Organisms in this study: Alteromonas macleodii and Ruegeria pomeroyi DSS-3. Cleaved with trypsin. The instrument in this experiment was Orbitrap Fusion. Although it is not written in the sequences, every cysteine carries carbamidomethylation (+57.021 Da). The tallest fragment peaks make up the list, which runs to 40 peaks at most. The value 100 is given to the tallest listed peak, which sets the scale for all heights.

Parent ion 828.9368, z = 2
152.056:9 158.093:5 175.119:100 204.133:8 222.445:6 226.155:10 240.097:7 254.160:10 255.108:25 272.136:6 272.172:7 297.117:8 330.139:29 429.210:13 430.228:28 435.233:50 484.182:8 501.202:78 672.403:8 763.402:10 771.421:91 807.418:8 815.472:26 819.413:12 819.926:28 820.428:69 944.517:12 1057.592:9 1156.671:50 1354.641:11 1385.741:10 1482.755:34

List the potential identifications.
#1 DRGGDVIEGSPTAVKR | very high

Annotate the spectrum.
158.093: y1-NH3
175.119: y1
255.108: b2-NH3
272.136: b2
484.182: b5-NH3
501.202: b5
771.421: y15²⁺
815.472: y8
819.926: precursor-H2O²⁺
820.428: precursor-NH3²⁺
944.517: y9
1057.592: y10
1156.671: y11
1354.641: b14
1385.741: y14
1482.755: b15

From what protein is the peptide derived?
Transporter, Tim44 family (SPO3886, Q5LLN6, Ruegeria pomeroyi), residues 178 to 193.

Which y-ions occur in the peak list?
y1, y8, y9, y10, y11, y14 and y15.

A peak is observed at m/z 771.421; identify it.
The ion y15²⁺ accounts for m/z 771.421: the last 15 residues (RGGDVIEGSPTAVKR), charge 2+.

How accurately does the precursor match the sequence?
Expected m/z 828.9368; deviation 0.0 ppm.